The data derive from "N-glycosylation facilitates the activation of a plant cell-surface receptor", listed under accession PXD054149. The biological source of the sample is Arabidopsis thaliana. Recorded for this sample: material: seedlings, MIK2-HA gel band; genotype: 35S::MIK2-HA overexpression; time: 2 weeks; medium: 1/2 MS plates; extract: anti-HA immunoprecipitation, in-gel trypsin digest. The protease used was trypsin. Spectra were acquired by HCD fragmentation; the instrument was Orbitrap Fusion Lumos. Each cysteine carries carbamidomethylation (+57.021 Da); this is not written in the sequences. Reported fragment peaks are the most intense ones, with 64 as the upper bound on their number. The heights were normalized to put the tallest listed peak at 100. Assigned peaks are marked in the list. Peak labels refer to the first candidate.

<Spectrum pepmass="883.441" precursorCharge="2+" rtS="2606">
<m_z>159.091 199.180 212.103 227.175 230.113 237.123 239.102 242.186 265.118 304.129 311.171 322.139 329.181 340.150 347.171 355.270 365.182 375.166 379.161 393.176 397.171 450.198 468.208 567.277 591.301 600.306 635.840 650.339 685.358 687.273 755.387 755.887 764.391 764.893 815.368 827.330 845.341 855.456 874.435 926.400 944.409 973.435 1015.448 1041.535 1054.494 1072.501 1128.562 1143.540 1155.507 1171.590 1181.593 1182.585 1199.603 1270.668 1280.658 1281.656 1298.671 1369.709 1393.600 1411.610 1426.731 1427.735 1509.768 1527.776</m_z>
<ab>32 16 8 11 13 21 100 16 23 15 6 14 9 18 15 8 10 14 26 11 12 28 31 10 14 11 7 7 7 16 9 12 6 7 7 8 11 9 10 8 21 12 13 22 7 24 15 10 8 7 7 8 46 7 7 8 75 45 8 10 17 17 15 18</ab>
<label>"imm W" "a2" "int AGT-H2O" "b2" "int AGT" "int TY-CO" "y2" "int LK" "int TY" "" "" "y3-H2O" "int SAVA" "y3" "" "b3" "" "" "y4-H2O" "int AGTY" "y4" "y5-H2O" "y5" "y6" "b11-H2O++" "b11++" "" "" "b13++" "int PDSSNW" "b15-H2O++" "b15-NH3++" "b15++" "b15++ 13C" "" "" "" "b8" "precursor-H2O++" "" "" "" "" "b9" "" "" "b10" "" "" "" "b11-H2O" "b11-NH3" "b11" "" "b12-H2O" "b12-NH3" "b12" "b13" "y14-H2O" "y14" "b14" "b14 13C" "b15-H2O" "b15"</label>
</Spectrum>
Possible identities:
1) LLKPDSSNWSAVAGTYG 99%
Molecular formula: C79H120N20O26
Matched intensity: 79%
Bonds covered: 10 of 16